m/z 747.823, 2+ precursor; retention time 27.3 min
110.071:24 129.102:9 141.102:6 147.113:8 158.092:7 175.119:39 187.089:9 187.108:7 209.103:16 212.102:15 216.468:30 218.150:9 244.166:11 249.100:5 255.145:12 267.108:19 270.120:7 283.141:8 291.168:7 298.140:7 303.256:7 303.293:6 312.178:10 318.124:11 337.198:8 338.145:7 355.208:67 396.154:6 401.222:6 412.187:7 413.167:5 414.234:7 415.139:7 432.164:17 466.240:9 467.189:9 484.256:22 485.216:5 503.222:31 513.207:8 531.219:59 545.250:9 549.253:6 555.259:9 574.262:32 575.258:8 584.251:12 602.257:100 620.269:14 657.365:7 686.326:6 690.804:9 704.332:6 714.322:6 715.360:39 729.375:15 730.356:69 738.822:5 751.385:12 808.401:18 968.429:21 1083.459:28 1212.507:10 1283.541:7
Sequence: GGPAEDC[+57.0215]GPVNEHR
P(correct): 99%
Intensity explained: 25% | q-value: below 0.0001
Peak identities:
175.119: y1
312.178: y2
555.259: y4
751.385: y6
808.401: y7
968.429: y8
1083.459: y9
1212.507: y10
1283.541: y11
690.804: y12²⁺
212.102: b3
283.141: b4
412.187: b5
158.092: y1-NH3
255.145: a4
738.822: p-H2O²⁺
298.140: PAE internal
413.167: PAED internal
110.071: immonium H

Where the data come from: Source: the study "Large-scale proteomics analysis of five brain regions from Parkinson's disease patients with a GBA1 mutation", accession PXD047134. The sample analysed here came from Homo sapiens. Sample details: material: brain tissue; clinical group: idiopathic Parkinson's disease. enzyme=trypsin. The measurements used Q Exactive HF as the mass spectrometer and HCD for fragmentation.